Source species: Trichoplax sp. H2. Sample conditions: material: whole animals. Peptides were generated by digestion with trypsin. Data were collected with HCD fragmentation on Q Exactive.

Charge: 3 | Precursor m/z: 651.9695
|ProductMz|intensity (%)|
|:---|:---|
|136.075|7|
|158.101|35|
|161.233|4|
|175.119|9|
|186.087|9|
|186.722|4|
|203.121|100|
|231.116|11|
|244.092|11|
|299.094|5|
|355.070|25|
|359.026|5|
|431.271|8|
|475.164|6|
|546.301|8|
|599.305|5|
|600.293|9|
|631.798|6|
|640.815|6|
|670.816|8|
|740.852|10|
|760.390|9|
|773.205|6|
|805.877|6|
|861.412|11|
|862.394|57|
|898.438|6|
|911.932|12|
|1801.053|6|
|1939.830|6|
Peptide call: MVNEAEQYKAEDDKQR [0.99]
Modified residues: none | Molecular formula: C80H128N24O31S | Monoisotopic mass: 1952.8898 Da | Mass error: -1.6 ppm | Intensity explained: 61% | Cleavages seen: 8 of 15 | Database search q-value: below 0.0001 | Measured neutral mass: 1952.887 Da
What each peak is: 203.121 [a2], 862.394 [y14++], 911.932 [y15++], 231.116 [b2], 244.092 [int NE], 861.412 [y7], 740.852 [y12++], 175.119 [y1], 431.271 [y3], 546.301 [y4], 136.075 [Imm-Y], 640.815 [y10++]